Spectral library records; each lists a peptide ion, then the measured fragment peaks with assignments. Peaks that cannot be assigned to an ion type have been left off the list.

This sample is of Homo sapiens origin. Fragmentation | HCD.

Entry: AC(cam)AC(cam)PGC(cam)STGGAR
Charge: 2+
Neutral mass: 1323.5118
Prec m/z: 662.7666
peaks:
1093.449,23 [y11] 1022.410,15 [y10] 862.383,100 [y9] 765.333,7 [y8]
708.299,2 [y7] 548.281,3 [y6] 511.709,8 [y10 2+] 463.140,3 [b4]
461.247,2 [y5] 435.148,6 [a4] 431.696,8 [y9 2+] 392.104,2 [internal C(cam)AC(cam)]
303.112,21 [b3] 232.075,22 [b2] 204.080,3 [a2]
END
Reliability: near certain, 99%

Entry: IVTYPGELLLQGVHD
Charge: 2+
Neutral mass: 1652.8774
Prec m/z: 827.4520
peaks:
1441.722,17 [y13] 1340.671,8 [y12] 1177.621,100 [y11] 1160.594,2 [y11-NH3]
1080.562,10 [y10] 894.495,3 [y8] 781.418,9 [y7] 670.847,14 [y12 2+]
668.335,9 [y6] 589.316,31 [y11 2+] 555.252,6 [y5] 537.241,2 [y5-H2O]
510.292,6 [internal PGELL] 459.260,8 [b4-H2O] 427.194,7 [y4] 397.208,4 [internal PGEL]
314.207,22 [b3] 296.197,30 [b3-H2O] 284.124,7 [internal PGE] 271.103,10 [y2]
265.118,3 [internal TY] 237.123,12 [internal TY-CO] 213.160,25 [b2] 201.123,2 [internal VT]
185.165,18 [a2]
END
Reliability: near certain, 99%

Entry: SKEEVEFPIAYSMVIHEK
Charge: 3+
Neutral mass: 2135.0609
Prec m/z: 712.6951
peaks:
1287.670,24 [y11] 1130.571,28 [b10] 1077.542,76 [y9] 1060.523,12 [y9-NH3]
1059.532,24 [b9] 1006.501,51 [y8] 849.399,100 [b7] 843.441,68 [y7]
831.393,12 [b7-H2O] 756.410,26 [y6] 717.876,6 [y12 2+] 702.329,25 [b6]
644.340,17 [y11 2+] 625.367,23 [y5] 573.290,13 [b5] 526.299,32 [y4]
503.756,12 [y8 2+] 473.730,26 [b8 2+] 413.215,54 [y3] 345.177,6 [b3]
282.181,11 [internal PIA] 276.155,11 [y2] 258.145,6 [y2-H2O] 229.118,6 [internal EV]
216.134,13 [b2] 211.144,11 [internal PI] 207.113,6 [y3 2+] 183.149,24 [internal PI-CO]
147.113,11 [y1] 136.076,69 [immonium Y] 129.102,51 [y1-H2O] 120.081,37 [immonium F]
110.072,20 [immonium H]
END
Reliability: near certain, 99%

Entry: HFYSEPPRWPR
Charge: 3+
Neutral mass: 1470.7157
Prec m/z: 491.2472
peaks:
1007.501,7 [y8-NH3] 791.432,13 [y6-NH3] 694.381,8 [y5-NH3] 667.836,54 [y10 2+]
594.302,45 [y9 2+] 512.770,7 [y8 2+] 404.733,57 [y6 2+] 396.220,12 [y6-NH3 2+]
285.134,18 [b2] 257.140,23 [a2] 175.119,26 [y1] 136.076,33 [immonium Y]
120.081,29 [immonium F] 110.072,100 [immonium H] 102.055,8 [immonium E]
END
Reliability: near certain, 99%